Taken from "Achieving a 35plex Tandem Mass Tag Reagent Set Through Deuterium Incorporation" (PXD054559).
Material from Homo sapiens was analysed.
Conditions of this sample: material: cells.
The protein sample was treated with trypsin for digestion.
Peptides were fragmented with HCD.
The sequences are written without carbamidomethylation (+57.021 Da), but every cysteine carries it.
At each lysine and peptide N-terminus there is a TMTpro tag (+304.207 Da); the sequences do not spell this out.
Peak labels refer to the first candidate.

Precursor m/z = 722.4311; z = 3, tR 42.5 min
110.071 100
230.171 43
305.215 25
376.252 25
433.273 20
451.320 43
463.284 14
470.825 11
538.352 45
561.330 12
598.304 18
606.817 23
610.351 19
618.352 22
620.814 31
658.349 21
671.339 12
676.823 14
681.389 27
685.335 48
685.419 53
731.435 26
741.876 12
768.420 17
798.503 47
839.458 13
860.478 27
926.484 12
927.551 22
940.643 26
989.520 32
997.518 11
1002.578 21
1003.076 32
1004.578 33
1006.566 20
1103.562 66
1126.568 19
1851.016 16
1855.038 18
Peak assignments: {"y1 +K": 451.320, "y3 +GK": 940.643, "y3^2": 470.825, "b1 +A": 376.252, "b2 +S": 463.284, "b3 +F": 610.351, "b4 +A": 681.389, "b5 +S": 768.420, "b6 +A": 839.458, "b7 +S": 926.484, "b8 +A": 997.518, "b9 +E": 1126.568, "whole tag": 305.215}
Plausible peptides:
  ASFASASAEVGKK 99%
Theoretical neutral mass: 2164.2674 Da
Cleavages seen: 11 of 12
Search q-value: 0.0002
Source protein: Ribosomal RNA-processing protein 8 (RRP8, O43159)
Protein positions: 79-91
Species: Homo sapiens
Apparently also in the isolation window: QQGLEENHELFSK [z=3] - y2 538.352, b2 561.330, b3 618.352, y3 685.419, b4 731.435, y4 798.503, b5 860.478, y5 927.551, b6 989.520, b7 1103.562